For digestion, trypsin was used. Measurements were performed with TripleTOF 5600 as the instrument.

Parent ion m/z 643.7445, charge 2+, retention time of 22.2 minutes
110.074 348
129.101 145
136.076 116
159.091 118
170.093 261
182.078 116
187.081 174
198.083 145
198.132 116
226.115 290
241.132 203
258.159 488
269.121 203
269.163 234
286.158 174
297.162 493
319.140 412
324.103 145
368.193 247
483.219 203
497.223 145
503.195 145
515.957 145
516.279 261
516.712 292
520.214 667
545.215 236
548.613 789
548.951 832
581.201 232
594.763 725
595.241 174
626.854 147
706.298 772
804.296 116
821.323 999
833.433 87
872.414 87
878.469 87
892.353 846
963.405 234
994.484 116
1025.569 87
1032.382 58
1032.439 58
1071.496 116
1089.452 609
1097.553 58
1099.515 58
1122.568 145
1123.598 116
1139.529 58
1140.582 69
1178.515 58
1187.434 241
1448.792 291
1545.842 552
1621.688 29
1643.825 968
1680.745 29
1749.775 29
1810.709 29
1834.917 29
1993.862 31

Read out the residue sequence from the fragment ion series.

Taking the precursor at m/z 643.7445 with its charge of 2+, we get a neutral mass of 1285.474 Da.

y series, C-terminal end first, starting from the mass of water plus a proton (19.018):
y1 182.078: +163.060 = Y
y2 319.140: +137.062 = H
y4 520.214: +201.074 = a gap that may be N + S (this step gives no order)
y5 706.298: +186.084 = W
y6 821.323: +115.025 = D
y7 892.353: +71.030 = A
y8 963.405: +71.052 = A
y 1187.434: +224.029 = an unresolved gap
From the last y ion up to MH+: 99.05 = V

Reading, N- to C-terminus: V(224.029 Da)AADW(201.074 Da)HY (unresolved stretches are given as masses).

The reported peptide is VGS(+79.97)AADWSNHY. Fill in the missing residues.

The gap of 224.029 is GS(+79.97), calculated 224.020.
The gap of 201.074 is SN, calculated 201.075.
The whole peptide comes to 1285.476 Da, against 1285.474 measured.

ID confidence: 99%
Fragment annotation: y1 182.078, y2 319.140, y4 520.214, y5 706.298, y6 821.323, y7 892.353, y8 963.405, y10 1187.434, b6 581.201, y4-NH3 503.195, y6-NH3 804.296, y9-H3PO4++ 516.712, y10-H3PO4 1089.452, y10-H3PO4++ 545.215, b3-H3PO4 226.115, b5-H3PO4 368.193, b6-H3PO4 483.219, a2 129.101, parent-H3PO4++ 594.763, immonium H 110.074, immonium Y 136.076, immonium W 159.091